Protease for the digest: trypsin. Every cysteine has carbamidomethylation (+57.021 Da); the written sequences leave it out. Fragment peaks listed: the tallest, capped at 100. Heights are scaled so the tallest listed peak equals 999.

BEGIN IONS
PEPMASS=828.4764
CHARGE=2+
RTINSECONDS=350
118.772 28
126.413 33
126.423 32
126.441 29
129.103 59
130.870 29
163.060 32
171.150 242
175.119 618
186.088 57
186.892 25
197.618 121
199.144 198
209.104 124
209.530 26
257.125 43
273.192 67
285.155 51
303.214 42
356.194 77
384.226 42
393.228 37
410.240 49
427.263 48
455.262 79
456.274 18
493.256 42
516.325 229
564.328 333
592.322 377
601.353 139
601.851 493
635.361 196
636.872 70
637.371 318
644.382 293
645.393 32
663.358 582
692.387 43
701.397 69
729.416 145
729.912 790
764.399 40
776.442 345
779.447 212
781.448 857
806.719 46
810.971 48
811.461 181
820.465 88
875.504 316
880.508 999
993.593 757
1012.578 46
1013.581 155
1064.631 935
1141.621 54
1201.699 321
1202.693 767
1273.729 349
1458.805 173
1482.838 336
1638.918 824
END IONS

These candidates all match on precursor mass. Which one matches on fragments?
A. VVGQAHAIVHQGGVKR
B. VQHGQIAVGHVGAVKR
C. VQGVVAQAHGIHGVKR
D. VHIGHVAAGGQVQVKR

VVGQAHAIVHQGGVKR, listed as A. b and y ions matched to peaks: 20 for A, 5 for B, 5 for C and 4 for D.

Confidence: very strong, 99%
Peak identities: y1 at 175.12, y2 at 303.21, y5 at 516.33, y6 at 644.38, y7 at 781.45, y8 at 880.51, y9 at 993.59, y10 at 1064.63, y11 at 1201.70, y11^2 at 601.35, y12^2 at 636.87, y14^2 at 729.42, b2 at 199.14, b4 at 384.23, b5 at 455.26, b6 at 592.32, b7 at 663.36, b8 at 776.44, b9 at 875.50, b10 at 1012.58, y13-17^2 at 692.39, a2 at 171.15, a5 at 427.26, a6 at 564.33, a7 at 635.36, int GQ at 186.09, int AH at 209.10, int GQA at 257.13, int VGQ at 285.16, int VGQA at 356.19, int AHAI at 393.23